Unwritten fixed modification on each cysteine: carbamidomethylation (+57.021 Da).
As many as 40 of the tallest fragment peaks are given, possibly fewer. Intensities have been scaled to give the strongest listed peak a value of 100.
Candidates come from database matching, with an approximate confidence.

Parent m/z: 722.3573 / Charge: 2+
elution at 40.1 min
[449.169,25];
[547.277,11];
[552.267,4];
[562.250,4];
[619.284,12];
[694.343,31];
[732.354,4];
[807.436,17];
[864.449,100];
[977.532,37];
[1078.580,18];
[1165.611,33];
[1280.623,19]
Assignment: YDSTLGIFDADVK
Reliability: 0.99
Molecular formula: C65H98N14O23; Error: +4.9 ppm; Bond coverage: 7 of 12; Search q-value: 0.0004; Residues the ladder does not order: Y1-D2, D9-K13
Peak annotations:
449.169  b_4-H2O
547.277  y_5
562.250  b_5-H2O
694.343  y_6
732.354  b_7-H2O
807.436  y_7
864.449  y_8
977.532  y_9
1078.580  y_10
1165.611  y_11

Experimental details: Organism: Arabidopsis thaliana. Recorded for this sample: strain: Col-0; time: 2.5 weeks growth; medium: soil, 16 hour photoperiod. The peptides result from digestion with trypsin. Instrument = Q Exactive.